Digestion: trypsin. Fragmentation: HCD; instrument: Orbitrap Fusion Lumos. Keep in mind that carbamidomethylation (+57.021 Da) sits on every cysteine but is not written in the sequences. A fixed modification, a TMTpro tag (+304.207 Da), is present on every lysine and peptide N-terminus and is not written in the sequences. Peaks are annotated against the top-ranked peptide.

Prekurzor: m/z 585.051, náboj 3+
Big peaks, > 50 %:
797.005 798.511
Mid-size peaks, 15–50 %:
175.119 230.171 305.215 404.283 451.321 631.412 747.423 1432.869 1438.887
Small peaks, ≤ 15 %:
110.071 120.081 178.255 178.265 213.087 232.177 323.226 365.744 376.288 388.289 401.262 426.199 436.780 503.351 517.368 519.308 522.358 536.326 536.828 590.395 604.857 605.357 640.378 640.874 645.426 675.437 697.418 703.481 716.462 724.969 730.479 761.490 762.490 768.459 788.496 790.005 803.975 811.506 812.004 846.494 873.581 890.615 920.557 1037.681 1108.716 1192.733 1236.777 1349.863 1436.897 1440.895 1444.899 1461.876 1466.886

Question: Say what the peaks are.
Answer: [(404.283, "b(1)"), (175.119, "y(1)"), (305.215, "cleaved tag"), (517.368, "b(2)"), (120.081, "F immonium"), (675.437, "y(9)^2+"), (716.462, "b(4)"), (1349.863, "y(9)"), (1108.716, "y(7)"), (1236.777, "y(8)"), (920.557, "b(6)"), (1037.681, "y(6)"), (645.426, "b(3)"), (376.288, "a(1)"), (890.615, "y(5)"), (703.481, "y(3)-17"), (590.395, "y(2)-17"), (873.581, "y(5)-17")]

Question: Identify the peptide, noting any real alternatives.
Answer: VIQAFGILKR
Conf.: very high

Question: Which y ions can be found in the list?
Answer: y1, y5, y6, y7, y8 and y9.

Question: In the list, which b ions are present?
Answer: b1, b2, b3, b4 and b6.

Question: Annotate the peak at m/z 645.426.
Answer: The ion b(3) accounts for m/z 645.426: the first 3 residues (VIQ), charge 1+.

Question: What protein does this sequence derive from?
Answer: Fumarate hydratase, mitochondrial (Fh, P97807), residues 89 to 98.